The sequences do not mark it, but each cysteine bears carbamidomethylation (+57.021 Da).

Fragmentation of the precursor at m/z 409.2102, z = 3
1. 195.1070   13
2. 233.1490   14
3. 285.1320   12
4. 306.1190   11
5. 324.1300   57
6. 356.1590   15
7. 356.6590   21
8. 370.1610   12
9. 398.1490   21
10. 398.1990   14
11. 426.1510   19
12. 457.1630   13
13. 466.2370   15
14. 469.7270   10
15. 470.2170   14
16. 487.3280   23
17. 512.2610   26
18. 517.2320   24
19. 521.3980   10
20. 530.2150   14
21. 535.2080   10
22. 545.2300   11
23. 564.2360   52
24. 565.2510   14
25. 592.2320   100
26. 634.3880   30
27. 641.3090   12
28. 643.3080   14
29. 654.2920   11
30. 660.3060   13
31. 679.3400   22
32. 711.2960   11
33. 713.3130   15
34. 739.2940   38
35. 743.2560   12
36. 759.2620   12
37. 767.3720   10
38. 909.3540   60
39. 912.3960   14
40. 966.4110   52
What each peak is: 487.3280: y4, 634.3880: y5 +F, 324.1300: b3 +GHE, 592.2320: b5 +MH, 739.2940: b6 +F, 966.4110: b8 +LN, 306.1190: b3-H2O, 564.2360: a5, 711.2960: a6, 398.1490: HEM internal, 512.2610: HFLN internal, 535.2080: HEMH internal
Match: GHEMHFLNIK - high
Chemical formula: C55H84N16O14S; Neutral mass: 1224.609 Da

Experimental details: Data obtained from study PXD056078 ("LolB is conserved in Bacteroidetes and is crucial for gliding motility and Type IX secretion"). The sample was prepared from Flavobacterium johnsoniae. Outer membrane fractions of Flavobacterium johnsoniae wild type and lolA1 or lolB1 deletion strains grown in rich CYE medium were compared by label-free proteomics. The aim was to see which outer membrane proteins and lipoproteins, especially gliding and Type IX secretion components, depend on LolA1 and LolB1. The peptides result from digestion with trypsin. Spectra from timsTOF Pro.